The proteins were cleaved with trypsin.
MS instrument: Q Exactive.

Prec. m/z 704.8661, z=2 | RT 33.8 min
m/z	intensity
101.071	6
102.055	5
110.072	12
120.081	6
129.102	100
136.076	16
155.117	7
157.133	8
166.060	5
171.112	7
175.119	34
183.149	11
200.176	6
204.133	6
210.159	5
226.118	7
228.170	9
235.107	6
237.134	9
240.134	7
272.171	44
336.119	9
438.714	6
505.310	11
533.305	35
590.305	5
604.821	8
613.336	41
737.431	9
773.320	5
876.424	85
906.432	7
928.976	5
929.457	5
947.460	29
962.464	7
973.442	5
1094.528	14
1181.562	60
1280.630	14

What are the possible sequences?
KVSFAPMDTAVSR - very high

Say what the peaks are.
y1 +R 175.119; y9 947.460; y10 +F 1094.528; y11 +S 1181.562; y12 +V 1280.630; b2 +KV 228.170; b5 +SFA 533.305; b8 +PMD 876.424; b8++ 438.714; y9-H2O 929.457; b2-H2O 210.159; b6-NH3 613.336; a2 200.176; a5 505.310; internal AV 171.112; internal SF 235.107; imm. F 120.081

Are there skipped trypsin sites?
Total missed: 1 (after K1).

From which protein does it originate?
YbaK/aminoacyl-tRNA synthetase-associated domain-containing protein (FRAAL6385, Q0RC21), residues 100 to 112.

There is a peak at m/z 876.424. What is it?
m/z 876.424 is labelled b8, which refers to the first 8 residues (KVSFAPMD), charge 1+.

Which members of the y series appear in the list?
y1, y9, y10, y11 and y12.